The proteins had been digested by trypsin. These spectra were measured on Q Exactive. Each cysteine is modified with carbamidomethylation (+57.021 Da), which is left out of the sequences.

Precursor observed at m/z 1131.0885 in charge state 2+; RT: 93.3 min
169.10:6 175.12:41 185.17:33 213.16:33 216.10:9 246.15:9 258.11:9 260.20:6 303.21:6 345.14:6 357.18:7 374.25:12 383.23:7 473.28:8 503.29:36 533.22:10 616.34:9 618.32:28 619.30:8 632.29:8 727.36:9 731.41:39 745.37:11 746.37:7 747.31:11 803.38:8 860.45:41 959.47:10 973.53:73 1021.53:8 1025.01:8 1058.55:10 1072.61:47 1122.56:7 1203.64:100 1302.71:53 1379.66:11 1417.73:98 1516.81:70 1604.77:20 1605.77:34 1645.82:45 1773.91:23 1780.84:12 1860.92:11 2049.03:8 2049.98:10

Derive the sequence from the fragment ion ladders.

The precursor is at m/z 1131.0885, its charge is 2+, and its neutral mass is 2260.162 Da.

For the y series, read from the C-terminus and start from water plus a proton (19.018):
y1 175.12: +156.10 = R
y2 303.21: +128.09 = K
y3 374.25: +71.04 = A
y4 503.29: +129.04 = E
y5 618.32: +115.03 = D
y6 731.41: +113.09 = L/I
y7 860.45: +129.04 = E
y8 973.53: +113.08 = L/I
y9 1072.61: +99.08 = V
y10 1203.64: +131.03 = M
y11 1302.71: +99.07 = V
y12 1417.73: +115.02 = D
y13 1516.81: +99.08 = V
y15 1773.91: +257.10 = maybe A + W, or C(+57.02) + P, or E + Q; order not shown
y(n) 2049.03: +275.12 = maybe F + Q, or K + M(+15.99); order not shown
The gap from the last y ion to the whole peptide (MH+) is 212.14, which corresponds to maybe L/I + V; order not shown

Stepping through the b ions from the N-terminus, beginning from a proton (1.007):
b2 213.16: +212.15 = maybe L/I + V; order not shown
b(n) 616.34: +403.18 = an unresolved gap
b(n) 745.37: +129.03 = E
b(n) 959.47: +214.10 = maybe D + V; order not shown
b(n) 1058.55: +99.08 = V

Given the precursor mass, the b ion at 616.34 and the y ion at 1773.91 break bonds that are 128.07 apart: Q

From these steps alone: <212.15><275.12>QEVDVMVLELDEAKR. Each L may be isoleucine.

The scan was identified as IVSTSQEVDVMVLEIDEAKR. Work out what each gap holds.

IV accounts for the 212.15 gap (calc. 212.152).
STS accounts for the 275.12 gap (calc. 275.112).
Calculated mass 2260.162 Da; observed 2260.162 Da.

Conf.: firm
Peaks accounted for:
- 175.12: y1
- 185.17: a2
- 213.16: b2
- 216.10: internal-SQ
- 258.11: internal-QE
- 303.21: y2
- 345.14: internal-SQE
- 357.18: internal-QEV
- 374.25: y3
- 383.23: b4-18
- 503.29: y4
- 616.34: b6
- 618.32: y5
- 727.36: b7-18
- 731.41: y6
- 745.37: b7
- 860.45: y7
- 959.47: b9
- 973.53: y8
- 1025.01: y18^2+
- 1058.55: b10
- 1072.61: y9
- 1122.56: precursor-17^2+
- 1203.64: y10
- 1302.71: y11
- 1417.73: y12
- 1516.81: y13
- 1645.82: y14
- 1773.91: y15
- 1860.92: y16
- 2049.03: y18